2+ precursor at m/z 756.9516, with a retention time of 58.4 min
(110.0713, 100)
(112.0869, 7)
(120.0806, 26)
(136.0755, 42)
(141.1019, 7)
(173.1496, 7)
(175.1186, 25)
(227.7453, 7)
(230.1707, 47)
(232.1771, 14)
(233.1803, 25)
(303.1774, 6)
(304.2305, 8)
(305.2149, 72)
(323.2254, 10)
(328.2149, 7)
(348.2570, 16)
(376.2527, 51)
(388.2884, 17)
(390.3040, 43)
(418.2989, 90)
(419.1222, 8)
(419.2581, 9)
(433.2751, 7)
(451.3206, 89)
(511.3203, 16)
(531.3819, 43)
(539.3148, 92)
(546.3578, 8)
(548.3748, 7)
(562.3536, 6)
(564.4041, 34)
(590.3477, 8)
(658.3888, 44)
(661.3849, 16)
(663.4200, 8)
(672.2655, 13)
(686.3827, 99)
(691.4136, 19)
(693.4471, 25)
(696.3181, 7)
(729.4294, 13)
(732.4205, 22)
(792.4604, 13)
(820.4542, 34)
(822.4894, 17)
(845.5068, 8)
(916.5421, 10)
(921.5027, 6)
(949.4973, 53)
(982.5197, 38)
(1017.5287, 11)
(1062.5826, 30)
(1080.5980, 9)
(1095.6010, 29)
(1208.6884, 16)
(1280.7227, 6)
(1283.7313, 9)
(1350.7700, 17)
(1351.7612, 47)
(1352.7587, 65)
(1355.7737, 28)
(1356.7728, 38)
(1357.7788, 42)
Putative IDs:
  (+304.21)-LLC(+57.02)EELK(+304.21) [low]
  (+304.21)-LIC(+57.02)EELK(+304.21) [low]
These differ only by I and L, which have the same mass.
Measured neutral mass: 1511.889 Da
What each peak is under the best match: 305.21 -> intact tag, 390.30 -> a1, 418.30 -> b1, 419.12 -> int(C(+57.02)EE), 451.32 -> y1, 531.38 -> b2, 564.40 -> y2, 663.42 -> a3, 691.41 -> b3, 693.45 -> y3, 792.46 -> a4, 820.45 -> b4, 822.49 -> y4, 921.50 -> a5, 949.50 -> b5, 982.52 -> y5, 1062.58 -> b6, 1095.60 -> y6

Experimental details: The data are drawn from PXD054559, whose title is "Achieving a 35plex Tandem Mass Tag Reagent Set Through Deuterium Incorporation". The sample comes from Homo sapiens. Sample details: material: cells. Digestion: trypsin. Dissociation method: HCD.